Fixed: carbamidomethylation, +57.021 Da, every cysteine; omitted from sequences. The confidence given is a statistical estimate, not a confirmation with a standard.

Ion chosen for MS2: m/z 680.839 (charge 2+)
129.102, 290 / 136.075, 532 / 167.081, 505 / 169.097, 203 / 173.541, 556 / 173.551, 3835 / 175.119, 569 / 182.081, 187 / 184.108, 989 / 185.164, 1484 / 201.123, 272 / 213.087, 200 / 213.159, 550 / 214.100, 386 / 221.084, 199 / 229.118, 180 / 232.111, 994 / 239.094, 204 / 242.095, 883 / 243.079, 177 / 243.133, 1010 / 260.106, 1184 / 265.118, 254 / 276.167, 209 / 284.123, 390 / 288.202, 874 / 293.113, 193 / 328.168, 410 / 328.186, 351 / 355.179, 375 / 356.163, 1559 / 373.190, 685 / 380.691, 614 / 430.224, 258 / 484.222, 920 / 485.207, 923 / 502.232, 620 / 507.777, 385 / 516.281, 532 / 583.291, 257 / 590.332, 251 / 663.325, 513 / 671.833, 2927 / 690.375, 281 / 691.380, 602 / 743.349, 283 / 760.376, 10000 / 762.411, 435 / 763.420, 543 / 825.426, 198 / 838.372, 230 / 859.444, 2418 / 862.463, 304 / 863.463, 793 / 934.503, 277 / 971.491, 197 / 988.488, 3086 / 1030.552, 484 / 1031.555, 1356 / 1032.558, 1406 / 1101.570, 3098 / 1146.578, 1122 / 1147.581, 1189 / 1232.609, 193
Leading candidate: QMIEVPNCITR, 99%
Elemental formula: C56H97N17O18S2
Calculated monoisotopic mass: 1359.6639 Da
Intensity explained: 60%
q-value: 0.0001
Observed mass: 1359.663 Da
Order taken from the database: N7-I9
Matched peaks: 175.12 (y1+); 276.17 (y2+); 663.33 (y5+); 760.38 (y6+); 380.69 (y6++); 859.44 (y7+); 430.22 (y7++); 988.49 (y8+); 1101.57 (y9+); 1232.61 (y10+); 260.11 (b2+); 373.19 (b3+); 502.23 (b4+); 743.35 (y6-NH3+); 242.10 (b2-H2O+); 243.08 (b2-NH3+); 355.18 (b3-H2O+); 356.16 (b3-NH3+); 484.22 (b4-H2O+); 485.21 (b4-NH3+); 583.29 (b5-H2O+); 232.11 (a2+); 671.83 (parent-H2O++); 201.12 (int EV-CO); 229.12 (int EV); 243.13 (int IE)
Likely interfering peptide: VIDPATATSVDLR [z=2] - 213.16 (b2+); 288.20 (y2+); 328.19 (b3+); 690.38 (y6+); 862.46 (y8+); 1030.55 (y10+)

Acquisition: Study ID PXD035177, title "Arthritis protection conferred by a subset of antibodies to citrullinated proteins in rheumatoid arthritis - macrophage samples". Organism(s): Mus musculus. Sample details: material: macrophage protein extract; treatment: LPS stimulation overnight; dose: 500 ng/ml LPS; extract: immunoprecipitation with biotinylated monoclonal antibody. Protease: trypsin. These are HCD spectra acquired on Orbitrap Fusion Lumos.